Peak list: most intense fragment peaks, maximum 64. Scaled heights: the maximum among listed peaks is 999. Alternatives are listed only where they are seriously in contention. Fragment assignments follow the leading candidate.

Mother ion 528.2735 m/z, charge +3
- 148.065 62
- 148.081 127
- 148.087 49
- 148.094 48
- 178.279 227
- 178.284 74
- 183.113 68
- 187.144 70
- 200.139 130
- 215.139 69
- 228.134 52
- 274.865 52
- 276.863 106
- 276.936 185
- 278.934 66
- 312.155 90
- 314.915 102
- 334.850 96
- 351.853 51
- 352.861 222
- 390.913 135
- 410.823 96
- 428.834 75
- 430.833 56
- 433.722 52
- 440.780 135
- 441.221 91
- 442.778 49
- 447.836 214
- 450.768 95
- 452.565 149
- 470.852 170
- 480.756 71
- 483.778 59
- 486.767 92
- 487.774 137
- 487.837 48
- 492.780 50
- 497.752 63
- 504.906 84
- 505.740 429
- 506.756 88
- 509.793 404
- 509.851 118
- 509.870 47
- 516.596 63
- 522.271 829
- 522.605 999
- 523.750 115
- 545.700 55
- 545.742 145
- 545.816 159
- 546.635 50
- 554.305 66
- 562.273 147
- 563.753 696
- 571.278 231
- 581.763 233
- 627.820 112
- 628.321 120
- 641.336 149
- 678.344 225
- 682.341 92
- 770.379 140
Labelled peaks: 441.221 y3 +HER, 554.305 y4 +I, 641.336 y5 +S, 770.379 y6 +E, 506.756 y8++ +EL, 571.278 y9++ +E, 627.820 y10++ +L, 678.344 y11++ +T, 452.565 y11+++, 228.134 b2 +QV, 433.722 y7-NH3++, 497.752 y8-H2O++, 562.273 y9-H2O++, 312.155 b3-NH3, 682.341 b6-H2O, 200.139 a2, 522.271 p-H2O+++, 522.605 p-H2O+++ isotope, 628.321 y10++ isotope
Peptide matches:
1) QVTLEELESIHER: 0.99
Formula: C67H111N19O25
Calculated mass: 1581.7999 Da
Source protein: Farnesyl diphosphate synthase (ispA, P54383)
Species: Bacillus subtilis
Order not fixed by the main ion series: Q1-V2, E6-L7, H11-R13

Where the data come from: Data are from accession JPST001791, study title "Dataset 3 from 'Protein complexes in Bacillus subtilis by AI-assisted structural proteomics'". The origin of the sample is Bacillus subtilis subsp. subtilis str. 168. Sample conditions: strain: 168; material: cells, soluble proteome; treatment: in-cell crosslinking with DSSO; extract: crosslinked peptides enriched by cation exchange and size exclusion chromatography. Peptides were generated by digestion with trypsin. Instrument | Orbitrap Fusion Lumos.